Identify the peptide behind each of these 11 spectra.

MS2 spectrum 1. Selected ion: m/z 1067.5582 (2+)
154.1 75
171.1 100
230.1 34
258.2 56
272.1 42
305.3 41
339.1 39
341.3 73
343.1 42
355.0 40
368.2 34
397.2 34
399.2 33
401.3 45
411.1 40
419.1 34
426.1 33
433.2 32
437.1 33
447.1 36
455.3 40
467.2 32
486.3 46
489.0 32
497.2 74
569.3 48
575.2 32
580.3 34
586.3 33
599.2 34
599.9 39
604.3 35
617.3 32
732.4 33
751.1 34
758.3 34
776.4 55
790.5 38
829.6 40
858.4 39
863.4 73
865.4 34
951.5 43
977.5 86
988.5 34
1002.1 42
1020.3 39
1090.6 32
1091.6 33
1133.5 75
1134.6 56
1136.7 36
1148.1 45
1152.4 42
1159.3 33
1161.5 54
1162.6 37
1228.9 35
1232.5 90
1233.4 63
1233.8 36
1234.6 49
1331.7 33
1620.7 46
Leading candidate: VWGTAAGC[Carbamidomethyl]VAAIAQYVDILR
Match confidence: 0.90
Next best: n/a
Monoisotopic mass: 2133.1041 Da
Share of listed intensity explained: 24%
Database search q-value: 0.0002
Protein: Dihydropteroate synthase (Tery_1381, Q115Y6)
Matched peaks:
1232.5: y_11
977.5: y_8
497.2: b_5-H2O
1233.4: y_11 M+1
258.2: a_2
1161.5: y_10
401.3: y_3
343.1: b_3
1162.6: y_10 M+1
426.1: b_4-H2O
1331.7: y_12
586.3: b_6
1090.6: y_9

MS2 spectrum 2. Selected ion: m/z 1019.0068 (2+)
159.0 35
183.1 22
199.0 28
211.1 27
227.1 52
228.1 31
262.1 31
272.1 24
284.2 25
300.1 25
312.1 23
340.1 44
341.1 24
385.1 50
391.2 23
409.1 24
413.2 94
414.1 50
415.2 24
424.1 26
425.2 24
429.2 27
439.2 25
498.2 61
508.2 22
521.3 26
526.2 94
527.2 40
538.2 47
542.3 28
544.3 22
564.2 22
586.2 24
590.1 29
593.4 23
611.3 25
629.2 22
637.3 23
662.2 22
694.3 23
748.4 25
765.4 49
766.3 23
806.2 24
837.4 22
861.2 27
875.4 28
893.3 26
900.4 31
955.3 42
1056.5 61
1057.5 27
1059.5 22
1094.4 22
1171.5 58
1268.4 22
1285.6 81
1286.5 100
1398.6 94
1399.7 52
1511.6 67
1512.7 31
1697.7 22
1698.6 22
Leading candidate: LPEWLINDYQQVFESR
Match confidence: 0.99
Next best: n/a
Monoisotopic mass: 2036.0003 Da
Share of listed intensity explained: 55%
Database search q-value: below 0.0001
Protein: Methyltransferase type 11 (Tery_3753, Q10Y69)
Matched peaks:
526.2: b_4
1398.6: y_11
1285.6: y_10
1511.6: y_12
498.2: a_4
1056.5: y_8
1171.5: y_9
1399.7: y_11 M+1
765.4: y_6
538.2: y_4
340.1: b_3
527.2: b_4 M+1
159.0: Imm-W
1512.7: y_12 M+1
262.1: y_2
875.4: y_7-H2O
211.1: b_2
1057.5: y_8 M+1
893.3: y_7
521.3: y_4-NH3
611.3: a_5
748.4: y_6-NH3
586.2: y_9²⁺
391.2: y_3
766.3: y_6 M+1
637.3: y_5
312.1: a_3
1268.4: y_10-NH3
183.1: a_2
1697.7: y_13
508.2: b_4-H2O
1698.6: y_13 M+1

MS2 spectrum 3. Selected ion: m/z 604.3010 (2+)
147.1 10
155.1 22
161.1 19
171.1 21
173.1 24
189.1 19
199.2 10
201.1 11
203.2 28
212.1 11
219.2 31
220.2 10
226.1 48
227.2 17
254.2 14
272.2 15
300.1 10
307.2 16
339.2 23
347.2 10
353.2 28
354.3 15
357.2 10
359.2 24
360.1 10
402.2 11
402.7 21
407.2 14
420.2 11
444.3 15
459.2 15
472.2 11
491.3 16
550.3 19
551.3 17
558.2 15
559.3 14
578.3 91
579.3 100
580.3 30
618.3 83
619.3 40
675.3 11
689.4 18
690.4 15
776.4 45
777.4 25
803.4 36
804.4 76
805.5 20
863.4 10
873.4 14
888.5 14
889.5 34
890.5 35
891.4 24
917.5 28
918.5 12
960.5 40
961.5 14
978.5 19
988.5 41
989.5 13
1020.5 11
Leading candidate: TSENSAPNFLK
Match confidence: 0.90
Next best: n/a
Monoisotopic mass: 1206.5881 Da
Share of listed intensity explained: 25%
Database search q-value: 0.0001
Protein: Tetratricopeptide TPR_2 (Tery_3314, Q10ZA6)
Matched peaks:
618.3: y_5
776.4: y_7
619.3: y_5 M+1
890.5: y_8
777.4: y_7 M+1
891.4: y_8 M+1
171.1: b_2-H2O
161.1: a_2
189.1: b_2
689.4: y_6
407.2: y_3
873.4: y_8-NH3
147.1: y_1
300.1: b_3-H2O

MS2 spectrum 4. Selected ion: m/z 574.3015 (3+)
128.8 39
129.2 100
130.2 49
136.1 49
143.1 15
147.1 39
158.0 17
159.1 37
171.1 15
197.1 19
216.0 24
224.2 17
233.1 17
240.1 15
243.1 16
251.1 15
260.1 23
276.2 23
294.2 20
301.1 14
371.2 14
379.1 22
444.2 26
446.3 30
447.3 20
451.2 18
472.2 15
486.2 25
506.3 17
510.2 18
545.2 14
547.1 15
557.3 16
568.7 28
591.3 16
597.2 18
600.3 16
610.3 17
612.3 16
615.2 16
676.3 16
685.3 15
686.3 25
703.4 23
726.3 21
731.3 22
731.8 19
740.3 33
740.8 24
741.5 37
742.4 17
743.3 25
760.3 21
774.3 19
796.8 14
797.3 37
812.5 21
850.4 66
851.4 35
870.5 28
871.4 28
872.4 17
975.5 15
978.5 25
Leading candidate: KLEDQEKFQEWLK
Match confidence: 0.99
Next best: n/a
Monoisotopic mass: 1719.8832 Da
Share of listed intensity explained: 39%
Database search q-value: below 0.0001
Protein: peptidylprolyl isomerase (Tery_3559, Q10YN0)
Matched peaks:
129.2: y_1-H2O
850.4: y_6
147.1: y_1
159.1: Imm-W
797.3: y_12²⁺
851.4: y_6 M+1
740.3: y_11²⁺
446.3: y_3
686.3: y_5-NH3
486.2: b_4
978.5: y_7
743.3: b_6
703.4: y_5
260.1: y_2
731.3: b_11²⁺ or y_11-H2O²⁺
597.2: b_5-NH3
557.3: y_4-H2O
676.3: y_10²⁺
371.2: b_3

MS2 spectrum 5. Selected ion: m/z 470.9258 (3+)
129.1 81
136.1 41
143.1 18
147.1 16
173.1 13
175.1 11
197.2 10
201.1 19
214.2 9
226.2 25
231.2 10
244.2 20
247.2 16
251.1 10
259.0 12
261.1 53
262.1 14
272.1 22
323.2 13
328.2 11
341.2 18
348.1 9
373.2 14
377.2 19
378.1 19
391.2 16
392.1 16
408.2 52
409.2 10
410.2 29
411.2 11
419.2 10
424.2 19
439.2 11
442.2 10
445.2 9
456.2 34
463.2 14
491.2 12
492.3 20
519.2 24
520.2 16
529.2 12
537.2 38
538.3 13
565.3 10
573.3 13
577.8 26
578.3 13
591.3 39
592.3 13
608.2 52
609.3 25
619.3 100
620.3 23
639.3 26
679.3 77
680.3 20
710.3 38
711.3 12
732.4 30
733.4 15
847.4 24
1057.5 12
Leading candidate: KIVDYLAAEFNK
Match confidence: 0.99
Next best: n/a
Monoisotopic mass: 1409.7555 Da
Share of listed intensity explained: 56%
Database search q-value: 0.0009
Protein: Chaperone protein DnaK (dnaK, Q116E2)
Matched peaks:
619.3: b_5
129.1: y_1-H2O
679.3: y_6
261.1: y_2
408.2: y_3
608.2: y_5
136.1: Imm-Y
591.3: a_5 or y_5-NH3
537.2: y_4
456.2: b_4
732.4: b_6
609.3: y_5 M+1
519.2: y_4-H2O
620.3: b_5 M+1
680.3: y_6 M+1
341.2: b_3
391.2: y_3-NH3
147.1: y_1
733.4: b_6 M+1
323.2: b_3-H2O
538.3: y_4 M+1
439.2: b_4-NH3
409.2: y_3 M+1
214.2: a_2

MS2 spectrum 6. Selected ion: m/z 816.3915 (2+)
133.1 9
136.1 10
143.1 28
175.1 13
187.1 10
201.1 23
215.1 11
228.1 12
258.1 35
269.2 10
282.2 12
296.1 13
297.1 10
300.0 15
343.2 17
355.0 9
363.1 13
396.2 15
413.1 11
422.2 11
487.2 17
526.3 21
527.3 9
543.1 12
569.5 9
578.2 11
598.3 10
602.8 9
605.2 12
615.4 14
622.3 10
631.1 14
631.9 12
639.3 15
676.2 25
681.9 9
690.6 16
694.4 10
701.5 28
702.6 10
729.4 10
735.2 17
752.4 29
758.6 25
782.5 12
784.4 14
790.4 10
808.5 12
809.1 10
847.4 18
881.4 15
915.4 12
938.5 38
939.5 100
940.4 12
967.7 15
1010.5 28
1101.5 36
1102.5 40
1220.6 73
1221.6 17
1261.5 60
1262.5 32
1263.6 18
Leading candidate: AEGIC[Carbamidomethyl]YGEILYSTR
Match confidence: 0.99
Next best: n/a
Monoisotopic mass: 1630.7661 Da
Share of listed intensity explained: 33%
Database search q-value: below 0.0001
Protein: dITP/XTP pyrophosphatase (Tery_1005, Q117E1)
Matched peaks:
1261.5: y_10
938.5: y_8
1101.5: y_9
258.1: b_3
1262.5: y_10 M+1
752.4: y_6
676.2: b_6-H2O
201.1: b_2
526.3: y_4
343.2: a_4
639.3: y_5
881.4: y_7
175.1: y_1
363.1: y_3
136.1: Imm-Y
622.3: y_5-NH3 or y_10-H2O²⁺
527.3: y_4 M+1

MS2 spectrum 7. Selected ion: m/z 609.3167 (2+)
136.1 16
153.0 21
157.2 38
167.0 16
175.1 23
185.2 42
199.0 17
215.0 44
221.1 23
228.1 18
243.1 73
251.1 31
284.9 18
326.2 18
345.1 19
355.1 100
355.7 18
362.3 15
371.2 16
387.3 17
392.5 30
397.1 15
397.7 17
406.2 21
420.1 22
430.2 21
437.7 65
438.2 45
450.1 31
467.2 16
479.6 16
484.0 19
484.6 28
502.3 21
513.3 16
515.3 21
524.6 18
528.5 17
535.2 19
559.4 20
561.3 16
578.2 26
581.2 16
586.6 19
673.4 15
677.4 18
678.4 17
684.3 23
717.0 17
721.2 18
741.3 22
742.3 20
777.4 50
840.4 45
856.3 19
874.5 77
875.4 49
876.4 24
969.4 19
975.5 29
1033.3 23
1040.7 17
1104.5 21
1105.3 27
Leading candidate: LETPGTETIEK
Match confidence: 0.90
Next best: n/a
Monoisotopic mass: 1216.6187 Da
Share of listed intensity explained: 27%
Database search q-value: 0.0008
Protein: Proline--tRNA ligase (proS, Q116D3)
Matched peaks:
874.5: y_8
243.1: b_2
437.7: y_8²⁺
777.4: y_7
875.4: y_8 M+1
215.0: a_2
975.5: y_9
1104.5: y_10
326.2: b_3-H2O
581.2: b_6-H2O
371.2: y_3-H2O

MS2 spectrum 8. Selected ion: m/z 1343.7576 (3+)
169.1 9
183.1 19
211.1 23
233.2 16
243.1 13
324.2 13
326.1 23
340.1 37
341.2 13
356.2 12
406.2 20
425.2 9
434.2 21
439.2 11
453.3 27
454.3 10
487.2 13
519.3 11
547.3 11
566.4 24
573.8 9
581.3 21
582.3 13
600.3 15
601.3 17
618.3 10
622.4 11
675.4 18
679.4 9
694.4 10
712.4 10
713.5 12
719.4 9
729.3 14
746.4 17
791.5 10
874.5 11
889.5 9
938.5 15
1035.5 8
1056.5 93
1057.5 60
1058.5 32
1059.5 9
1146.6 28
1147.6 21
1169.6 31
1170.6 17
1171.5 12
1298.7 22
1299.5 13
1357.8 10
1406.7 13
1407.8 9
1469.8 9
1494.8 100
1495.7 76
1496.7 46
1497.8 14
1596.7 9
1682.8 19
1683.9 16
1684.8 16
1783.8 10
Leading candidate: FIPLEIKPLGLGQPIIYNQIVSTPVELPNVAGAIGMAR
Match confidence: 0.90
Next best: n/a
Monoisotopic mass: 4028.2537 Da
Share of listed intensity explained: 57%
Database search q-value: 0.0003
Protein: peptidylprolyl isomerase (Tery_2704, Q111D1)
Matched peaks:
1494.8: y_15
1056.5: y_11
1495.7: y_15 M+1
1057.5: y_11 M+1
340.1: b_3-H2O
1169.6: y_12
453.3: b_4-H2O
1298.7: y_13
434.2: y_4
1682.8: y_17
675.4: y_7
746.4: y_8
601.3: y_6-NH3
1170.6: y_12 M+1
233.2: a_2
1683.9: y_17 M+1
600.3: b_5
938.5: b_8
729.3: y_8-NH3
243.1: b_2-H2O
1299.5: y_13 M+1
1406.7: b_13
713.5: b_6
547.3: y_5
454.3: b_4-H2O M+1
618.3: y_6
1407.8: b_13 M+1

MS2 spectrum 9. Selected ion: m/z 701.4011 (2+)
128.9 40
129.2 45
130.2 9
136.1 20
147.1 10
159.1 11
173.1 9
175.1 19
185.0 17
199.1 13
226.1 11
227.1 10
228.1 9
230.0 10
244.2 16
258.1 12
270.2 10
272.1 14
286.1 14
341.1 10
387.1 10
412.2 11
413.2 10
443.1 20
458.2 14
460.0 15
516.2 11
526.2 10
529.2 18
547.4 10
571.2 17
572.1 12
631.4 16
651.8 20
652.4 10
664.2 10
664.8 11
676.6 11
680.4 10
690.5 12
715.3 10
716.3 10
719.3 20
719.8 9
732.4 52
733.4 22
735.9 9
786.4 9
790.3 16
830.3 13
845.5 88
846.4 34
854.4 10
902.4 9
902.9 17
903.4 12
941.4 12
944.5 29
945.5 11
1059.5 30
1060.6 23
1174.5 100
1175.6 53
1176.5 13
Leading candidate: VKDDVLTITLER
Match confidence: 0.99
Next best: n/a
Monoisotopic mass: 1400.7875 Da
Share of listed intensity explained: 46%
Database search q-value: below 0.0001
Protein: DNA topoisomerase 1 (topA, Q11AC4)
Matched peaks:
1174.5: y_10
845.5: y_7
1175.6: y_10 M+1
732.4: y_6
846.4: y_7 M+1
1059.5: y_9
944.5: y_8
1060.6: y_9 M+1
733.4: y_6 M+1
175.1: y_1
529.2: a_5
631.4: y_5
458.2: b_4
286.1: y_2-H2O
945.5: y_8 M+1
652.4: b_6-H2O
228.1: b_2

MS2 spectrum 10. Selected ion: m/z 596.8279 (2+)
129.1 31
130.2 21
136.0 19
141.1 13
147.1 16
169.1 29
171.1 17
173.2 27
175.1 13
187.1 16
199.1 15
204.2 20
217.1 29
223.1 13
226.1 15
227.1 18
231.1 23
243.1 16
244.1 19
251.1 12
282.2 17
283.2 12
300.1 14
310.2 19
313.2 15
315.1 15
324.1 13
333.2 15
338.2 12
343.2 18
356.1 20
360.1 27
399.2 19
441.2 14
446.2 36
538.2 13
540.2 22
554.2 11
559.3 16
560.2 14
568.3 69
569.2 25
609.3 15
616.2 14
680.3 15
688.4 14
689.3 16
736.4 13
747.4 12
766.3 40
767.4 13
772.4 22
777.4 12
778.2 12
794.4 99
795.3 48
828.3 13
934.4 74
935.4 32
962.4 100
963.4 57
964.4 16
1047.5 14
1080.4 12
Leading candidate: RWPQPEPAIV
Match confidence: 0.99
Next best: n/a
Monoisotopic mass: 1191.6400 Da
Share of listed intensity explained: 41%
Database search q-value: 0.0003
Protein: 3-deoxy-D-arabinoheptulosonate-7-phosphate synthase (Tery_0171, Q11A11)
Matched peaks:
962.4: b_8
794.4: b_6
568.3: b_4
963.4: b_8 M+1
795.3: b_6 M+1
446.2: b_7²⁺
129.1: a_1
569.2: b_4 M+1
231.1: y_2
540.2: a_4
399.2: y_4
343.2: b_2
315.1: a_2
1047.5: a_9
736.4: y_7-NH3
777.4: b_6-NH3

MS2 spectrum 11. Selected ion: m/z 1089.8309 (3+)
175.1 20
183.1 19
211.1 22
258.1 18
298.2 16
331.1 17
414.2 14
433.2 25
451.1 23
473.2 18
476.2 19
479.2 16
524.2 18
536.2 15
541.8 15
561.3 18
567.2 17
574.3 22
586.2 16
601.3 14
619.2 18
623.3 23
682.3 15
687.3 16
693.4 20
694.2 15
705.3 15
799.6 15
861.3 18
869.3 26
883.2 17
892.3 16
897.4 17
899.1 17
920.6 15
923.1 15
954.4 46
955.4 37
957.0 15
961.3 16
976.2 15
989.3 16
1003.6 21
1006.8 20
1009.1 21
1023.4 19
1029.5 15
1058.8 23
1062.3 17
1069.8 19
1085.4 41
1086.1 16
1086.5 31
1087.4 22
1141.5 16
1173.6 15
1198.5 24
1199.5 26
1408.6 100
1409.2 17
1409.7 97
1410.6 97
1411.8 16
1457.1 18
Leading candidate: YSEAMGATYTNEQGQEVPLLMGC[Carbamidomethyl]YGVGVSR
Match confidence: 0.90
Next best: n/a
Monoisotopic mass: 3266.4682 Da
Share of listed intensity explained: 25%
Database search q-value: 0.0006
Protein: Proline--tRNA ligase (proS, Q116D3)
Matched peaks:
1408.6: y_13
954.4: y_9
1085.4: y_10
433.2: b_4-H2O
1198.5: y_11
451.1: b_4
574.3: y_6
175.1: y_1
1409.2: y_26²⁺
897.4: y_8
883.2: y_16²⁺
682.3: a_7

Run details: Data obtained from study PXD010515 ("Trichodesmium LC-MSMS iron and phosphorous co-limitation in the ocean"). Sample source (organism): Trichodesmium erythraeum IMS101. Protease used: trypsin. For these measurements the instrument was Orbitrap Fusion. Fragment masses are of low resolution, good to about 0.5 m/z.